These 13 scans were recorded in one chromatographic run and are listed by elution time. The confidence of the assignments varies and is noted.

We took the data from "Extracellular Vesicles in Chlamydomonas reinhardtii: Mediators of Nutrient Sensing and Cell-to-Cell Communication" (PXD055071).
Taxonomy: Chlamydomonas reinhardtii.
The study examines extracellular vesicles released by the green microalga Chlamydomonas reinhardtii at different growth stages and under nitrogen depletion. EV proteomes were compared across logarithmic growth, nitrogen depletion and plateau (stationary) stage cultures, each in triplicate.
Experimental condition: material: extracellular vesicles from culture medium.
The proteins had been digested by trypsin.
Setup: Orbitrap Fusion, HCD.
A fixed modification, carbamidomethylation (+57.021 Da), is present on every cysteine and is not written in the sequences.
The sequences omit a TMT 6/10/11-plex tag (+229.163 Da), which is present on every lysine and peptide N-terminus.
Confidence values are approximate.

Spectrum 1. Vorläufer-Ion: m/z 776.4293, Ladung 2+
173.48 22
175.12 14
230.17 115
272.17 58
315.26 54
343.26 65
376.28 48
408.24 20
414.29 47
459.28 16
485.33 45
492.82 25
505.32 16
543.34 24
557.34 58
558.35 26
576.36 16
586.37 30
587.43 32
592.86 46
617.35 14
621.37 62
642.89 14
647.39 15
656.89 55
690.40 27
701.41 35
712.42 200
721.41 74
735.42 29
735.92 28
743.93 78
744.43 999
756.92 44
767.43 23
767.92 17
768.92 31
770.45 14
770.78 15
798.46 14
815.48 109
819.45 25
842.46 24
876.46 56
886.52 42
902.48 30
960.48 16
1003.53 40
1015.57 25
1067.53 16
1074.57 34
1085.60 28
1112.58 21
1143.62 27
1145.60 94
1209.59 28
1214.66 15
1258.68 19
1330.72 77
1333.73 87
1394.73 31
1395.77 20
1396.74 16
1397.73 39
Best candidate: IAATM[Oxidation]ENAQ[Deamidated]K (90%)
Bonds covered: 9 of 9
Order taken from the database: none
Marked peaks:
* 230.17 = whole tag
* 315.26 = a1
* 343.26 = b1
* 376.28 = y1
* 414.29 = b2
* 485.33 = b3
* 505.32 = y2
* 558.35 = y3-H2O
* 576.36 = y3
* 586.37 = b4
* 690.40 = y4
* 744.43 = prec-CH4SO++
* 767.43 = prec-H2O++
* 767.92 = prec-NH3++
* 798.46 = b6-CH4SO
* 819.45 = y5
* 902.48 = y6-CH4SO
* 1003.53 = y7-CH4SO
* 1067.53 = y7
* 1112.58 = b9-CH4SO
* 1145.60 = y9-CH4SO
* 1209.59 = y9

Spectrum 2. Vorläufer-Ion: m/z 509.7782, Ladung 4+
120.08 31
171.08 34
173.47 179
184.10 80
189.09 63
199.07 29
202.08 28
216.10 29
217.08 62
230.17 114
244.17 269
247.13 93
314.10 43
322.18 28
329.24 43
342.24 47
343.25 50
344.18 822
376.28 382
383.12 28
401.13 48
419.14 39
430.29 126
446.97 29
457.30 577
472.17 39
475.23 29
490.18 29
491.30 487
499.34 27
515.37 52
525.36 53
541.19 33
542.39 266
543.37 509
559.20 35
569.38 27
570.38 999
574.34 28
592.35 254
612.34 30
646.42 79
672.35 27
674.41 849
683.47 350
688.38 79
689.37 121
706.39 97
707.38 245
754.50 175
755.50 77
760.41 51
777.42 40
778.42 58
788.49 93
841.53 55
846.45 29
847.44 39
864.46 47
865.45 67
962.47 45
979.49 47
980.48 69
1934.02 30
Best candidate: INILASNTDSAN[Deamidated]TDK (80%); else INILASN[Deamidated]TDSANTDK (10%)
Marked peaks under the best match:
* 189.09 = TD-CO internal
* 199.07 = TD-H2O internal
* 202.08 = SN internal
* 216.10 = NT internal
* 217.08 = TD internal
* 230.17 = whole tag
* 343.25 = b1
* 376.28 = y1
* 457.30 = b2
* 491.30 = y2
* 542.39 = a3
* 570.38 = b3
* 574.34 = y3-H2O
* 592.35 = y3
* 683.47 = b4
* 689.37 = y4-H2O
* 707.38 = y4
* 754.50 = b5
* 760.41 = y5-H2O
* 778.42 = y5
* 841.53 = b6
* 865.45 = y6
* 962.47 = y7-H2O
* 980.48 = y7

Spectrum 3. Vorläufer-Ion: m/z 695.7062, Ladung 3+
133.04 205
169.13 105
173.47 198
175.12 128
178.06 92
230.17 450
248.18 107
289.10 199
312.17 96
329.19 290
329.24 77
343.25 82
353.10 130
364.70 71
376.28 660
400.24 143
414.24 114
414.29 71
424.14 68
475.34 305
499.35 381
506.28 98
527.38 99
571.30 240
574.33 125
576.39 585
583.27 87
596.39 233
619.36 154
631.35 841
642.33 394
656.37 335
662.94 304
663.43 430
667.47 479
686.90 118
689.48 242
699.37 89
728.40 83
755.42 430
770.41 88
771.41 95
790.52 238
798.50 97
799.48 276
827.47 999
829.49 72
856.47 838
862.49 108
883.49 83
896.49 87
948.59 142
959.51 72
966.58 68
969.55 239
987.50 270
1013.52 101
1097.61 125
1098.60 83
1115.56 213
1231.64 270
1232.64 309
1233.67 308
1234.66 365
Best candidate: LCAGPVCQLTLANQPGR isolated at M+1 (99%)
Bonds covered: 13 of 16
Order taken from the database: C2-A3, N13-Q14, P15-G16
Marked peaks:
* 133.04 = imm C(cam)
* 175.12 = y1
* 230.17 = whole tag
* 289.10 = CAG internal
* 312.17 = y3-NH3
* 329.19 = y3
* 343.25 = b1
* 571.30 = y5
* 574.33 = b3
* 631.35 = b4
* 642.33 = y6
* 728.40 = b5
* 755.42 = y7
* 827.47 = b6
* 856.47 = y8
* 969.55 = y9
* 987.50 = b7
* 1097.61 = y10
* 1115.56 = b8

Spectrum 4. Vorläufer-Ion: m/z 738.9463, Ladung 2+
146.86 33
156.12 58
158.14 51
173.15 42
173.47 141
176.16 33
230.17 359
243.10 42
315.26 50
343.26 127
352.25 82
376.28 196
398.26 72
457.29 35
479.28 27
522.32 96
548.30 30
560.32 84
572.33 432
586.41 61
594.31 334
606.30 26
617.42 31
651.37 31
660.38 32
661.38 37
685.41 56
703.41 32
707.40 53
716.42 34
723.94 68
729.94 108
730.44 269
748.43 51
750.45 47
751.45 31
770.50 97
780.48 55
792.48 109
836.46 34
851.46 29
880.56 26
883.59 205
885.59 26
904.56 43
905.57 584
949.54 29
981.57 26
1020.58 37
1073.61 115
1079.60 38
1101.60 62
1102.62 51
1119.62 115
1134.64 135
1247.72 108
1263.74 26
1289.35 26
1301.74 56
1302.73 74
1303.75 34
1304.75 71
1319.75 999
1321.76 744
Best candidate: LNDLPSPIK, carrying a sodium ion in place of a proton (+21.982 Da) at an undetermined site (90%)
Marked peaks:
* 230.17 = whole tag
* 315.26 = a1
* 343.26 = b1
* 376.28 = y1
* 457.29 = b2
* 586.41 = y3
* 594.31 = b3
* 707.40 = b4
* 729.94 = prec-H2O++
* 730.44 = prec-NH3++
* 770.50 = y5
* 883.59 = y6
* 1020.58 = y7
* 1073.61 = a8
* 1101.60 = b8
* 1134.64 = y8

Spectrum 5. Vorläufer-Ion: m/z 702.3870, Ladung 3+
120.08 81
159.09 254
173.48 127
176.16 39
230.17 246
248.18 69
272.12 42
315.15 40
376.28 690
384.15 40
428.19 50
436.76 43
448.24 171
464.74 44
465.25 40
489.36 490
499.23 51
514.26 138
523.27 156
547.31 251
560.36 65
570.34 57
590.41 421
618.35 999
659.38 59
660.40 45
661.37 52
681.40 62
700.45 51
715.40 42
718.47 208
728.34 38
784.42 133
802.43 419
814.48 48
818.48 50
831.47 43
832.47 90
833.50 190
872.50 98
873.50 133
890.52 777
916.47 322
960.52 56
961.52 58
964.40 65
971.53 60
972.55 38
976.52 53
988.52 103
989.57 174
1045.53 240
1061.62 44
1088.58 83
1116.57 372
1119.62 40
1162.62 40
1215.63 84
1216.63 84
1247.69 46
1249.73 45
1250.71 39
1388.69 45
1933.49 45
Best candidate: W[Dioxidation]VAPSWGAVGDQTLK (90%)
Bonds covered: 14 of 14
Order taken from the database: none
Marked peaks:
* 159.09 = imm W
* 230.17 = whole tag
* 272.12 = VGD internal
* 315.15 = WGA internal
* 376.28 = y1
* 428.19 = PSWG internal
* 436.76 = y6-H2O++
* 448.24 = b1
* 489.36 = y2
* 499.23 = PSWGA internal
* 547.31 = b2
* 590.41 = y3
* 618.35 = b3
* 700.45 = y4-H2O
* 715.40 = b4
* 718.47 = y4
* 784.42 = b5-H2O
* 802.43 = b5
* 833.50 = y5
* 872.50 = y6-H2O
* 873.50 = y6-NH3
* 890.52 = y6
* 960.52 = a6
* 961.52 = a6 iso1
* 972.55 = y7-NH3
* 988.52 = b6
* 989.57 = y7
* 1045.53 = b7
* 1116.57 = b8
* 1215.63 = b9
* 1216.63 = b9 iso1

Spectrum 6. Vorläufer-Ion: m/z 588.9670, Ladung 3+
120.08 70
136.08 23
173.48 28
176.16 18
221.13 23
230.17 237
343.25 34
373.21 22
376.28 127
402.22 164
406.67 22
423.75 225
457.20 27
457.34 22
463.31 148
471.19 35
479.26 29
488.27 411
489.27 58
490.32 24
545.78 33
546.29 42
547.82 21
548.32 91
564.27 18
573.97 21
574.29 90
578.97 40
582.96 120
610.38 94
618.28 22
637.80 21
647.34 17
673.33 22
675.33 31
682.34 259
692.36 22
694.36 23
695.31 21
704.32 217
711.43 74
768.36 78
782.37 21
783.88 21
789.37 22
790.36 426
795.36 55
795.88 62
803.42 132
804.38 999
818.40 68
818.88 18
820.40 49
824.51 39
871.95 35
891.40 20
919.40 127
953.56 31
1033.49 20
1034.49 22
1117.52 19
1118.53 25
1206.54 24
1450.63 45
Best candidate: GDSWDELTFSK and a sodium ion in place of a proton (+21.982 Da), position not fixed by the fragments (90%)
Marked peaks:
* 120.08 = imm F
* 230.17 = whole tag
* 376.28 = y1
* 402.22 = b2
* 463.31 = y2
* 479.26 = y6-H2O++
* 488.27 = y6++
* 545.78 = y7++
* 546.29 = y7++ iso1
* 582.96 = prec-H2O+++
* 610.38 = y3
* 647.34 = a4
* 673.33 = y9-H2O++
* 675.33 = b4
* 682.34 = y9++
* 711.43 = y4
* 790.36 = b5
* 824.51 = y5

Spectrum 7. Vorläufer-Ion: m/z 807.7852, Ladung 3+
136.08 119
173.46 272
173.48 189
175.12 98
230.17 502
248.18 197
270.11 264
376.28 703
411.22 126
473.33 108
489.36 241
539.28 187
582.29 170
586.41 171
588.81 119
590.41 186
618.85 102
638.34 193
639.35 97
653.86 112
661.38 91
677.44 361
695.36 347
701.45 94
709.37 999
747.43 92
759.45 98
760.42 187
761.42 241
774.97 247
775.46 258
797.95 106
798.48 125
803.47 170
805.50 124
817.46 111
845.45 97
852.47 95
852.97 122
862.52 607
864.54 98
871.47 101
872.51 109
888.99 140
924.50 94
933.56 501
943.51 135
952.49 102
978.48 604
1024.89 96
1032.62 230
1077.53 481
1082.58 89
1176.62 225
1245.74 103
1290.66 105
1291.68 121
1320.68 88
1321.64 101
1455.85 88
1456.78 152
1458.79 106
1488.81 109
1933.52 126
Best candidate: SGTYAPGDVVNVVAGQSTLK (99%)
Bonds covered: 13 of 19
Order taken from the database: S1-Y4, P6-D8
Marked peaks:
* 136.08 = imm Y
* 230.17 = whole tag
* 270.11 = PGD internal
* 376.28 = y1
* 489.36 = y2
* 582.29 = PGDVVN internal
* 590.41 = y3
* 638.34 = b4
* 677.44 = y4
* 709.37 = b5
* 805.50 = y5
* 862.52 = y6
* 933.56 = y7
* 978.48 = b8
* 1032.62 = y8
* 1176.62 = b10
* 1245.74 = y10
* 1290.66 = b11

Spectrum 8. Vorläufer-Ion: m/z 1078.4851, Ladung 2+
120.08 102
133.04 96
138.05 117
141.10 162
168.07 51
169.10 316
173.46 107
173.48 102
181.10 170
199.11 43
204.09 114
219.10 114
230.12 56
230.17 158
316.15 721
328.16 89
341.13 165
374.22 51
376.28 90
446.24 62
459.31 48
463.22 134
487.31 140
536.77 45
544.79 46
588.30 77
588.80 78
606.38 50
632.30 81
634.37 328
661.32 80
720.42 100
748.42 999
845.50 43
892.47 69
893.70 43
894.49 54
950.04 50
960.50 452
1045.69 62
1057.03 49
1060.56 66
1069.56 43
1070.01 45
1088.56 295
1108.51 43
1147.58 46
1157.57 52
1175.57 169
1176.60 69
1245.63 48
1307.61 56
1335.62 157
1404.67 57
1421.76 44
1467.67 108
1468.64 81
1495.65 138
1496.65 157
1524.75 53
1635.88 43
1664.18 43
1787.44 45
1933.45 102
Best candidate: GSLFNPDQSCCPTFPAE (99%)
Bonds covered: 11 of 16
Order taken from the database: G1-S2, P6-D7, S9-C10, P12-T13, A16-E17
Marked peaks:
* 120.08 = imm F
* 133.04 = imm C(cam)
* 141.10 = PA-CO internal
* 169.10 = PA internal
* 181.10 = PT-H2O internal
* 199.11 = PT internal
* 219.10 = y2
* 230.17 = whole tag
* 316.15 = y3
* 374.22 = b2
* 459.31 = a3
* 463.22 = y4
* 487.31 = b3
* 606.38 = a4
* 634.37 = b4
* 661.32 = y6
* 720.42 = a5
* 748.42 = b5
* 960.50 = b7
* 1060.56 = a8
* 1088.56 = b8
* 1157.57 = b9-H2O
* 1335.62 = b10
* 1495.65 = b11
* 1496.65 = b11 iso1

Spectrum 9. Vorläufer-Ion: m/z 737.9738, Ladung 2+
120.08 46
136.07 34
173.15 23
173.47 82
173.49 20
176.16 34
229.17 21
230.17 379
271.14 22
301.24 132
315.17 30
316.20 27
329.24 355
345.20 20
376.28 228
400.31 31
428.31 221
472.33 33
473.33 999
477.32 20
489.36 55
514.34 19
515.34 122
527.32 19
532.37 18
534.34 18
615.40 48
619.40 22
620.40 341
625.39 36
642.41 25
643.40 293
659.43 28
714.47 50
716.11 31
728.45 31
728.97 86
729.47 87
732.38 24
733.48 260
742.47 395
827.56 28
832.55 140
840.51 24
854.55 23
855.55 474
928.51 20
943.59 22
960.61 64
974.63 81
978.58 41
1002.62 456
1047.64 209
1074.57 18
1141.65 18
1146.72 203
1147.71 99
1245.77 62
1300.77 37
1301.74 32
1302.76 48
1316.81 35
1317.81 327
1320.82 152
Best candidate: VVSQVLFPK (99%)
Bonds covered: 8 of 8
Order taken from the database: none
Marked peaks:
* 120.08 = imm F
* 230.17 = whole tag
* 301.24 = a1
* 315.17 = VSQ internal
* 329.24 = b1
* 376.28 = y1
* 400.31 = a2
* 428.31 = b2
* 473.33 = y2
* 515.34 = b3
* 615.40 = a4
* 620.40 = y3
* 625.39 = b4-H2O
* 643.40 = b4
* 714.47 = a5
* 728.97 = prec-H2O++
* 729.47 = prec-NH3++
* 733.48 = y4
* 742.47 = b5
* 827.56 = a6
* 832.55 = y5
* 855.55 = b6
* 943.59 = y6-NH3
* 960.61 = y6
* 974.63 = a7
* 1002.62 = b7
* 1047.64 = y7
* 1146.72 = y8

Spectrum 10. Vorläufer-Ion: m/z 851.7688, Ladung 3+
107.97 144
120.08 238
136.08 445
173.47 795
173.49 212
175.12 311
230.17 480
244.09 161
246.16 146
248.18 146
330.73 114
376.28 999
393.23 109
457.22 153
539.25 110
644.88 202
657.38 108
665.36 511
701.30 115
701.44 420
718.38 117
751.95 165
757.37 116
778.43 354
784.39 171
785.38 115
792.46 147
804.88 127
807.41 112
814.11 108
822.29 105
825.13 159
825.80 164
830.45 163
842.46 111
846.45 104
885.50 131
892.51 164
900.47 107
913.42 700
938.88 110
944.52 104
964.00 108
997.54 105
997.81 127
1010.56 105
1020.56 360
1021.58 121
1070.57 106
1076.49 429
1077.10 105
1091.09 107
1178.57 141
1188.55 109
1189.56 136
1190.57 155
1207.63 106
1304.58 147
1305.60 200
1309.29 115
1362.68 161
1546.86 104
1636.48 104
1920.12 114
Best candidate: YYGGNEYIDQVELLCEK isolated at M+2 (99%)
Bonds covered: 10 of 16
Order taken from the database: Y2-N5, Q10-V11, E12-L13, C15-E16
Marked peaks:
* 136.08 = imm Y
* 230.17 = whole tag
* 376.28 = y1
* 393.23 = b1
* 665.36 = y3
* 778.43 = y4
* 784.39 = b5
* 913.42 = b6
* 1020.56 = y6
* 1076.49 = b7
* 1189.56 = b8
* 1190.57 = b8 iso1
* 1304.58 = b9

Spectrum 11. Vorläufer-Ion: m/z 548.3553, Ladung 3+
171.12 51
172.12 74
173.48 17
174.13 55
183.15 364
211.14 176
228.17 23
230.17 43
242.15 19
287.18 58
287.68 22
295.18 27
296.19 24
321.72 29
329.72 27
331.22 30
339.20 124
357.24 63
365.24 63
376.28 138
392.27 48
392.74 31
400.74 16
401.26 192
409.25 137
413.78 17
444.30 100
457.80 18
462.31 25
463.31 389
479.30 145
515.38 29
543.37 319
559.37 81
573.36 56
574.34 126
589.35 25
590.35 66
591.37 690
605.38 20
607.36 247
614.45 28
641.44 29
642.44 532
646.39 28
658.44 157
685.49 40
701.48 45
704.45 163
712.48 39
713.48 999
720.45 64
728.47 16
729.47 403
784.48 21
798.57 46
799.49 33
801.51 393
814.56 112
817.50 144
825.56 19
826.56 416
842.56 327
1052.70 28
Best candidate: TIVVALP[Oxidation]IQSK (70%); else anything else (30%)
Marked peaks:
* 230.17 = whole tag
* 242.15 = IQ internal
* 287.18 = y3-H2O++
* 287.68 = y3-NH3++
* 296.19 = y3++
* 331.22 = b1
* 376.28 = y1
* 400.74 = y5-NH3++
* 409.25 = y5++
* 444.30 = b2
* 463.31 = y2
* 515.38 = a3
* 543.37 = b3
* 573.36 = y3-H2O
* 574.34 = y3-NH3
* 591.37 = y3
* 614.45 = a4
* 642.44 = b4
* 704.45 = y4
* 713.48 = b5
* 798.57 = a6
* 799.49 = y5-H2O
* 817.50 = y5
* 826.56 = b6
* 1052.70 = b8

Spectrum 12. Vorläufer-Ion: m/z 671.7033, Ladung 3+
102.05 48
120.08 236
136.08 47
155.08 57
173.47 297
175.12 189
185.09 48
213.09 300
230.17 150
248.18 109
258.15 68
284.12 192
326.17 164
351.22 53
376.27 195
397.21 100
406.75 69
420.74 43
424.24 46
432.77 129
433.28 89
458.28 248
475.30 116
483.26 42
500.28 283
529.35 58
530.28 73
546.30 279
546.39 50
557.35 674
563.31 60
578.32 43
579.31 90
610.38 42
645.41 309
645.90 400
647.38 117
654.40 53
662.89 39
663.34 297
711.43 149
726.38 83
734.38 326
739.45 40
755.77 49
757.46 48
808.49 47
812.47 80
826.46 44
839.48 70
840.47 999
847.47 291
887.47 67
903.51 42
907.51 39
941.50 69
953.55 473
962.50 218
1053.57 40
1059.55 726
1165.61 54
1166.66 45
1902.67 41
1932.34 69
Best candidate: VEVPGELPDLAYPLDR isolated at M+1 (99%)
Bonds covered: 12 of 15
Order taken from the database: V1-E2, P13-D15
Marked peaks:
* 102.05 = imm E
* 136.08 = imm Y
* 155.08 = PG internal
* 175.12 = y1
* 185.09 = PD-CO internal
* 213.09 = PD internal
* 230.17 = whole tag
* 284.12 = PGE internal
* 326.17 = EVP internal
* 424.24 = y7++
* 458.28 = b2
* 483.26 = y4-NH3
* 500.28 = y4
* 529.35 = a3
* 530.28 = y9++
* 557.35 = b3
* 654.40 = b4
* 663.34 = y5
* 711.43 = b5
* 734.38 = y6
* 812.47 = a6
* 840.47 = b6
* 847.47 = y7
* 953.55 = b7
* 962.50 = y8
* 1059.55 = y9

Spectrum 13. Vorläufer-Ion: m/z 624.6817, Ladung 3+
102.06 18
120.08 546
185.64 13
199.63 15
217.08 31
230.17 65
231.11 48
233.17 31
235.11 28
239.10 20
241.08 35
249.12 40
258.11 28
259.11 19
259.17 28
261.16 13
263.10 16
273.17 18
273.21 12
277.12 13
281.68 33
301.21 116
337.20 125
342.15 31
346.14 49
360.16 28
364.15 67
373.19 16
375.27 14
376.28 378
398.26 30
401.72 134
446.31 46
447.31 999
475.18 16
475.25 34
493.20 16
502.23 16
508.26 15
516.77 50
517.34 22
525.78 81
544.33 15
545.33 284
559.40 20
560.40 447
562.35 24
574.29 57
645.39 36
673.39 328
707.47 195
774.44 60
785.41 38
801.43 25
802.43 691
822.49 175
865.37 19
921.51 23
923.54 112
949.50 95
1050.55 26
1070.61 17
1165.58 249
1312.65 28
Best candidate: APFQEFTDFLAK (99%)
Bonds covered: 11 of 11
Order taken from the database: none
Marked peaks:
* 102.06 = imm E
* 120.08 = imm F
* 217.08 = TD internal
* 230.17 = whole tag
* 231.11 = FT-H2O internal
* 233.17 = FL-CO internal
* 235.11 = DF-CO internal
* 249.12 = FT internal
* 258.11 = QE internal
* 259.11 = EF-H2O internal
* 261.16 = FL internal
* 263.10 = DF internal
* 273.21 = a1
* 277.12 = EF internal
* 301.21 = b1
* 346.14 = FTD-H2O internal
* 364.15 = FTD internal
* 373.19 = PFQ internal
* 376.28 = y1
* 398.26 = b2
* 447.31 = y2
* 493.20 = EFTD internal
* 502.23 = PFQE internal
* 517.34 = a3
* 545.33 = b3
* 560.40 = y3
* 645.39 = a4
* 673.39 = b4
* 707.47 = y4
* 774.44 = a5
* 785.41 = b5-NH3
* 802.43 = b5
* 822.49 = y5
* 921.51 = a6
* 923.54 = y6
* 949.50 = b6
* 1050.55 = b7
* 1070.61 = y7
* 1165.58 = b8
* 1312.65 = b9